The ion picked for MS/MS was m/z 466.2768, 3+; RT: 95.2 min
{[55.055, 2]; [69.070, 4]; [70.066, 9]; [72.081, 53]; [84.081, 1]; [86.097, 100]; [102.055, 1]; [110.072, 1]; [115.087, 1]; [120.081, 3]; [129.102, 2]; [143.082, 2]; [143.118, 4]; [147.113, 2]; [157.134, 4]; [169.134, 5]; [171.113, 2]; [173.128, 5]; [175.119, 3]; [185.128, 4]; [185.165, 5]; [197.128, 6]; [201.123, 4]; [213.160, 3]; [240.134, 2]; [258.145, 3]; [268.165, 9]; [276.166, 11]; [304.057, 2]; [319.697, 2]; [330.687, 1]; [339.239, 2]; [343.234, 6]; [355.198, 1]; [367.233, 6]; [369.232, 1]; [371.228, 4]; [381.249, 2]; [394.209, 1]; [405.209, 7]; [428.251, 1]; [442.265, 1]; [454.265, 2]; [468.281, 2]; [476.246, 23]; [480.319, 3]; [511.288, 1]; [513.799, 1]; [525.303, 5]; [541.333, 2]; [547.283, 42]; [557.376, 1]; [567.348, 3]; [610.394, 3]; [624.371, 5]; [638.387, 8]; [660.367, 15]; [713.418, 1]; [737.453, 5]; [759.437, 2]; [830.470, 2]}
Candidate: ISGIPVAVIAAETR
Match confidence: 0.99
Modifications: none; Formula: C62H109N17O19; Monoisotopic mass: 1395.8086 Da; Mass error: +0.0 ppm; Bond coverage: 12 of 13; Source protein: Acetyl-CoA carboxylase/biotin carboxylase (CNAG_05759, J9VTZ1); Species: Cryptococcus neoformans; Order not fixed by the main ion series: I1-S2
Ions assigned: 70.066 [imm P]; 72.081 [imm V]; 86.097 [imm L/I]; 102.055 [imm E]; 115.087 [AA-CO internal]; 143.082 [AA internal]; 143.118 [GI-CO internal]; 157.134 [IA-CO internal]; 169.134 [PV-CO internal]; 171.113 [GI internal]; 173.128 [a2]; 175.119 [y1]; 185.128 [IA internal]; 185.165 [VI-CO internal]; 197.128 [PV internal]; 201.123 [b2]; 213.160 [VI internal]; 240.134 [b3-H2O]; 258.145 [b3]; 268.165 [GIP internal]; 276.166 [y2]; 330.687 [y6^2]; 343.234 [a4]; 355.198 [SGIP internal]; 367.233 [GIPV internal]; 371.228 [b4]; 381.249 [IPVA internal]; 405.209 [y3]; 468.281 [b5]; 476.246 [y4]; 480.319 [PVAVI internal]; 513.799 [y10^2]; 547.283 [y5]; 567.348 [b6]; 610.394 [a7]; 638.387 [b7]; 660.367 [y6]; 737.453 [b8]; 759.437 [y7]; 830.470 [y8]

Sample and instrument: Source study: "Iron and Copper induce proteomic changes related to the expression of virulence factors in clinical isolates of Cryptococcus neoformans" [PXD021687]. The specimen is from Cryptococcus neoformans VNI. Experimental condition: strain: clinical isolate 2807 (VNI); material: cytoplasmic protein extract of yeast cells; medium: minimal medium. The protease here was trypsin. The data come from Q Exactive HF.